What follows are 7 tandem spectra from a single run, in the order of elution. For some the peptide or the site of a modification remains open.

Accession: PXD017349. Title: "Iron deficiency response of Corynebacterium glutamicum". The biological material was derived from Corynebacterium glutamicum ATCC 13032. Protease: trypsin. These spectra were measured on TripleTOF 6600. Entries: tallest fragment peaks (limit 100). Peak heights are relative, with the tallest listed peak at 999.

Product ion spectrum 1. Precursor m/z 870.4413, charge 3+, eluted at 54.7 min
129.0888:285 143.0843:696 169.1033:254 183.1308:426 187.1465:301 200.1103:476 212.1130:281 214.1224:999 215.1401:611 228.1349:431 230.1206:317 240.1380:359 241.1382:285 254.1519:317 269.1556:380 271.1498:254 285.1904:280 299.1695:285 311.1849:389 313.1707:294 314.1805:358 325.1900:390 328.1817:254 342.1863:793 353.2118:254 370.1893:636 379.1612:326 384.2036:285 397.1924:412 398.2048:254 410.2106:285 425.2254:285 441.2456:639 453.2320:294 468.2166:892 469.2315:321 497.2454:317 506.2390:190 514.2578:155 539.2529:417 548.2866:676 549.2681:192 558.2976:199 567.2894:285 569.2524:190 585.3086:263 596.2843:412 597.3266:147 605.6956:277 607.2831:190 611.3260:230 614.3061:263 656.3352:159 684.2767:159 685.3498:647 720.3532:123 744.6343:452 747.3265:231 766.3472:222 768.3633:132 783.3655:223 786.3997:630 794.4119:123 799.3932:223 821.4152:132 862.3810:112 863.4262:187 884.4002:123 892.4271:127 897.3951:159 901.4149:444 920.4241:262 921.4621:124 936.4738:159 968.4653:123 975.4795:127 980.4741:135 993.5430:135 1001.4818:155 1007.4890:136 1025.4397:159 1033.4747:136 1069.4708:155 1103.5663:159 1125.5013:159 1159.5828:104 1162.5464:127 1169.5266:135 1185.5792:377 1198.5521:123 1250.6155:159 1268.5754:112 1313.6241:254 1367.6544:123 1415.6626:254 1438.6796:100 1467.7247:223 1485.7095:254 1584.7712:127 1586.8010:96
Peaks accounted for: b3 at 214.1224, b2 at 143.0843, y5 at 548.2866, y6 at 685.3498, b6 at 441.2456, y7 at 786.3997, y8 at 901.4149, AVG internal at 228.1349, y11 at 1185.5792, AAVG internal at 299.1695, y13 at 1313.6241, y15 at 1485.7095, y15-H2O at 1467.7247, b13-H2O at 936.4738, b8 at 597.3266, y19²⁺ at 892.4271, y16 at 1584.7712, y8-NH3 at 884.4002
Plausible peptides:
#1 AAAVGAVGAGTGAAVATGAANVDTHMQAAK - good
Elemental formula: C108H181N35O38S
Bonds covered: 13 of 29
From protein: Cell wall synthesis protein Wag31 (Cgl2150, Q8NNN8)
Position in protein: 158-187

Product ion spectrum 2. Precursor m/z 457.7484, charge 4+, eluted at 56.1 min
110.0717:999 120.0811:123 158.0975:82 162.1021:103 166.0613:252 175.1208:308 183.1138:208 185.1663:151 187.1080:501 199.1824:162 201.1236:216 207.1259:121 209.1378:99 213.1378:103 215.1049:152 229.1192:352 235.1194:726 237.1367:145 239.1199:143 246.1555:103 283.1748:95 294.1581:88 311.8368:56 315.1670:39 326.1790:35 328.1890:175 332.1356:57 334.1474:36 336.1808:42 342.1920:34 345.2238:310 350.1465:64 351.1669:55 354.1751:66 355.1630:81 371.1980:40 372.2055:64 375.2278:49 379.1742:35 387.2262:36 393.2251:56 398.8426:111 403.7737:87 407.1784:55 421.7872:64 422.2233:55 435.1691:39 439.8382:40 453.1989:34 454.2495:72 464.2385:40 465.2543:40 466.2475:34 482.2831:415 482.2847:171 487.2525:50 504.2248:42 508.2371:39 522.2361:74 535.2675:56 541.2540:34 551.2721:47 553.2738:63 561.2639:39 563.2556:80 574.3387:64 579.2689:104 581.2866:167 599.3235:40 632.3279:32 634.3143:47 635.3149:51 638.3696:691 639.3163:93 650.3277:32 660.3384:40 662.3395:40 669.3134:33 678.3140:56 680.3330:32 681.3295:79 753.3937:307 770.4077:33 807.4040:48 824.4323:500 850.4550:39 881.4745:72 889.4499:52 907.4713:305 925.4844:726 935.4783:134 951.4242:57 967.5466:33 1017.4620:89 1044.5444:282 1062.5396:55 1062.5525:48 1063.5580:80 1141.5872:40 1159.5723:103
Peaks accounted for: Imm-H at 110.0717, PH internal at 235.1194, y9 at 925.4844, y6 at 638.3696, y8 at 824.4323, y4 at 482.2831, b2 at 229.1192, y3 at 345.2238, y1 at 175.1208, y7 at 753.3937, y9-H2O at 907.4713, y10-H2O at 1044.5444, a2 at 201.1236, b3 at 328.1890, y2 at 246.1555, GVH internal at 294.1581, y9-H2O²⁺ at 454.2495, DPH internal at 350.1465, GVHV internal at 393.2251, y10 at 1062.5396, y8-NH3 at 807.4040, y4-NH3 at 465.2543, y11-H2O at 1141.5872
Plausible peptides:
#1 LDVLIDPHTADGVHVAR - firm
Elemental formula: C80H130N24O25
Bonds covered: 11 of 16
From protein: Threonine synthase (thrC, P23669)
Position in protein: 392-408

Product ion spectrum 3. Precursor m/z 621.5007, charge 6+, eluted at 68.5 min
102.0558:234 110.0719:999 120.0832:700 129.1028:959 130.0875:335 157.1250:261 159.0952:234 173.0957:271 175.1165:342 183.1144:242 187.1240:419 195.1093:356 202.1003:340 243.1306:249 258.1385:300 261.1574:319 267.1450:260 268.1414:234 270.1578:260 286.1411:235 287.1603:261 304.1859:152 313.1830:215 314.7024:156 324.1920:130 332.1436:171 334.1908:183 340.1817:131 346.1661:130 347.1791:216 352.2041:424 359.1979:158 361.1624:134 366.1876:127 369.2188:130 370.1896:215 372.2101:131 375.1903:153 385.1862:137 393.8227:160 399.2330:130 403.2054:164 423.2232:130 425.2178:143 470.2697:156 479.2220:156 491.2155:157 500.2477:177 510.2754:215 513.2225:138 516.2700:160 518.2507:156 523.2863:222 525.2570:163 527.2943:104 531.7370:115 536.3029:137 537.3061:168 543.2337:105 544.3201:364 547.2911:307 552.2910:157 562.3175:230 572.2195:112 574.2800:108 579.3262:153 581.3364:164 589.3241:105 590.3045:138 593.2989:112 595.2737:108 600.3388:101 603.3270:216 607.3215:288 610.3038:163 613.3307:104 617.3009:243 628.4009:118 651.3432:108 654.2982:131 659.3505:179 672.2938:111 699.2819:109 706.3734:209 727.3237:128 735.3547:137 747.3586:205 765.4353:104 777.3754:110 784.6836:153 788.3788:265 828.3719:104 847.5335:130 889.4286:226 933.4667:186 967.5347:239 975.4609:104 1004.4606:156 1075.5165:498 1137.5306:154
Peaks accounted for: Imm-H at 110.0719, y10 at 1075.5165, b3 at 352.2041, y5 at 544.3201, y1 at 175.1165, b6 at 607.3215, y7 at 788.3788, PTS internal at 286.1411, Imm-E at 102.0558, y8 at 889.4286, b10²⁺ at 510.2754, b3-H2O at 334.1908, y6 at 659.3505, y4-NH3 at 470.2697, y9 at 1004.4606, a6 at 579.3262, y11-H2O²⁺ at 593.2989, y5-NH3 at 527.2943
Plausible peptides:
#1 TLHPSAVAELAQQHGIEVLKPTSLKADTEDGQAIR - good
Elemental formula: C161H267N47O54
Bonds covered: 10 of 34
From protein: Methionyl-tRNA formyltransferase (fmt, Q8NQ47)
Position in protein: 42-76

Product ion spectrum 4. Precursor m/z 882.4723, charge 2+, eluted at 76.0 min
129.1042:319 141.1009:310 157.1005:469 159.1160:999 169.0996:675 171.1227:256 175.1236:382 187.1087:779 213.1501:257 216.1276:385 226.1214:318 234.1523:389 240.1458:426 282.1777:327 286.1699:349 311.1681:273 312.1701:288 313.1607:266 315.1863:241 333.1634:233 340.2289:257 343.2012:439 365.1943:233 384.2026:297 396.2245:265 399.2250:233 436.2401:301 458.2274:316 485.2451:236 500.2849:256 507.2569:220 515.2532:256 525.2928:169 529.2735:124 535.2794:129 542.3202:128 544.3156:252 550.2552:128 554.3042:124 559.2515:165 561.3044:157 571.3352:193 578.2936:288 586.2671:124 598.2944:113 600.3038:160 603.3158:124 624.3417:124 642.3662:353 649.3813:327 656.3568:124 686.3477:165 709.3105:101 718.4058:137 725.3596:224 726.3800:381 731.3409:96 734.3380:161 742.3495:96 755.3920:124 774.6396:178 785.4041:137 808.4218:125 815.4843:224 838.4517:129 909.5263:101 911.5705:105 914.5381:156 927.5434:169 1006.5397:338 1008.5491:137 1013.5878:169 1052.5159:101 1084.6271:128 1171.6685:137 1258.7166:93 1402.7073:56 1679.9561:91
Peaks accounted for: b2 at 187.1087, b2-H2O at 169.0996, b4 at 343.2012, y10 at 1006.5397, y6 at 578.2936, y7 at 725.3596, y5 at 507.2569, b6-H2O at 525.2928, y8 at 838.4517
Plausible peptides:
#1 SVVGVTTNPAIFAAAMSK - good
Elemental formula: C78H130N20O24S
Bonds covered: 7 of 17
From protein: Transaldolase (tal, Q8NQ64)
Position in protein: 37-54

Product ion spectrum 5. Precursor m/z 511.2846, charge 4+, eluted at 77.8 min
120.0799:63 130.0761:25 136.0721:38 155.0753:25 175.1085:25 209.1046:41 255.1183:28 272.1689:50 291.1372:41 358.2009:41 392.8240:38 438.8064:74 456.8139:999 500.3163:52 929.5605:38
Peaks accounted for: y2 at 272.1689, y8 at 929.5605
Plausible peptides:
#1 TIIEDLEAVEPGYIVKPR - tentative

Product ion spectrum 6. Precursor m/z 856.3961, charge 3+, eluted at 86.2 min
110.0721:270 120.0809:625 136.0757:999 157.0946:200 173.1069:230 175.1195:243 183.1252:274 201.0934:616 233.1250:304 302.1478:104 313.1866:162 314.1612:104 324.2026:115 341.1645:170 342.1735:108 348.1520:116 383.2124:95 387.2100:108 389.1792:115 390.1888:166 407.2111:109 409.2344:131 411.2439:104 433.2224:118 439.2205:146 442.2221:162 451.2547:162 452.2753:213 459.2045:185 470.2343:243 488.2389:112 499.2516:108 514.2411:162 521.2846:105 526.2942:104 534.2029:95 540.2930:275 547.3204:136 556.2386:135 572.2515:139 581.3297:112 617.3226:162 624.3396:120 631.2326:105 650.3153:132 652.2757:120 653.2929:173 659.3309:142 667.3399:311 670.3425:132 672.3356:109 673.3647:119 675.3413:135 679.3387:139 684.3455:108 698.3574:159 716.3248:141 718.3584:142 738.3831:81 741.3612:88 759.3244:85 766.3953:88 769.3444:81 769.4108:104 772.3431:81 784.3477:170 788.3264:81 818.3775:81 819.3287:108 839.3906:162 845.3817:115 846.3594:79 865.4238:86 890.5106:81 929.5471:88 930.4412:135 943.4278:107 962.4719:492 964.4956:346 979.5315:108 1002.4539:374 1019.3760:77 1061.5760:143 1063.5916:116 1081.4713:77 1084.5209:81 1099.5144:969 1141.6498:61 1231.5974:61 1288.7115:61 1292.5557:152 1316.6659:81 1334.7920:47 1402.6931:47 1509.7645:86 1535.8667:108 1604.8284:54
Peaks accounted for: Imm-Y at 136.0757, y9 at 1099.5144, Imm-F at 120.0809, y8 at 1002.4539, y5 at 667.3399, y1 at 175.1195, y7 at 839.3906, b9 at 930.4412, y5-NH3 at 650.3153, b3 at 348.1520
Plausible peptides:
#1 EAFLPMPSGVEFYPYGDTDYLR - good
Elemental formula: C120H167N25O36S
Bonds covered: 7 of 21
From protein: Acetylornithine aminotransferase (argD, Q59282)
Position in protein: 154-175

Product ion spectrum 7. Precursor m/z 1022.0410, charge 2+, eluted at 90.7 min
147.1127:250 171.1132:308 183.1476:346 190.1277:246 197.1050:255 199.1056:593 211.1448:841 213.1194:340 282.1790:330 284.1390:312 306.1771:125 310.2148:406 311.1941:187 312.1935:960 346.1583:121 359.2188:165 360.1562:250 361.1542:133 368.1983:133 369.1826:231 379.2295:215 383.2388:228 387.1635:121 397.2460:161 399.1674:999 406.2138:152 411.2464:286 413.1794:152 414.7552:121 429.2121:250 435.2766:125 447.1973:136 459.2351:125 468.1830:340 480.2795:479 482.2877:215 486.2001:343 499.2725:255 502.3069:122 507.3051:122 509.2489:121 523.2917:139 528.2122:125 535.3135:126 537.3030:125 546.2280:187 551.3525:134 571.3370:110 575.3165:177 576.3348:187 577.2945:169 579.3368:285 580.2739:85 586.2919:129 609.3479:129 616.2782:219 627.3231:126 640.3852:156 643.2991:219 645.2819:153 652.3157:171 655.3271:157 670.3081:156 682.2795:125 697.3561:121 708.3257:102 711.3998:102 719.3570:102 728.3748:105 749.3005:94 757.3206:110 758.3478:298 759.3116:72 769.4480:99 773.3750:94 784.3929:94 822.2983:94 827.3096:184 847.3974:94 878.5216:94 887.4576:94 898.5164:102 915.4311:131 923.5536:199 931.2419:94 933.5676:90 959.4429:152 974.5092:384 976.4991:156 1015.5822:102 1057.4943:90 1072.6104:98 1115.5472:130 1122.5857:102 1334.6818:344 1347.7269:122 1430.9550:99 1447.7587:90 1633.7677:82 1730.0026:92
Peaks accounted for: b3 at 312.1935, b2 at 199.1056, b5-H2O at 480.2795, y9 at 974.5092, a2 at 171.1132, y1 at 147.1127, y6 at 576.3348
Plausible peptides:
#1 TPLVSVLPDFPWDSLASAK - good
Elemental formula: C96H147N21O28
Bonds covered: 5 of 18
From protein: PLP-dependent aminotransferases (Cgl1103, Q8NRE6)
Position in protein: 5-23